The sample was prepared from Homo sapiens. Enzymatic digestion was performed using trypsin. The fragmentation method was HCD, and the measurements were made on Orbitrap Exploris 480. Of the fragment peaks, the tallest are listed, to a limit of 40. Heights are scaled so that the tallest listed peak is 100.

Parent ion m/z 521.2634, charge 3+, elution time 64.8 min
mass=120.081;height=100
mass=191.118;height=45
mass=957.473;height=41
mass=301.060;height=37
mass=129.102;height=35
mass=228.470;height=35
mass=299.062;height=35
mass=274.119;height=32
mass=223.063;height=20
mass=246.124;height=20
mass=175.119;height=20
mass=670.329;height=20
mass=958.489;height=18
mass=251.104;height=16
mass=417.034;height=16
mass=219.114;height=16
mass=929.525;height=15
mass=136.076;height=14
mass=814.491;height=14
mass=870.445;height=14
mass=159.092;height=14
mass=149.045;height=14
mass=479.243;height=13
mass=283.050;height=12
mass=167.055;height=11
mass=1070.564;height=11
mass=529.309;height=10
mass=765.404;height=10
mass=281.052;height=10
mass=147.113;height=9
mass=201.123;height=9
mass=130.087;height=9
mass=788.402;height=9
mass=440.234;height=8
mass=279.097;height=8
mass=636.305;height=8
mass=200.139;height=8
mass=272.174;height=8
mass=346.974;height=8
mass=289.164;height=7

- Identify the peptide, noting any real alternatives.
  - AFSWISSLTEHQR | high, 99%

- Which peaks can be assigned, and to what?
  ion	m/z
y1	175.12
y3	440.23
y5	670.33
y7	870.45
y8	957.47
y8++	479.24
y9	1070.56
b2	219.11
y6-H2O	765.40
a2	191.12
internal IS	201.12
internal SW-CO	246.12
internal SW	274.12
imm F	120.08
imm W	159.09

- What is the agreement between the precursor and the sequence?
  m/z (calc) = 521.2634; error = -0.1 ppm.

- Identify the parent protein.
  Zinc finger protein 391 (ZNF391, Q9UJN7), residues 257 to 269.

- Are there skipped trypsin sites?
  Count: 0.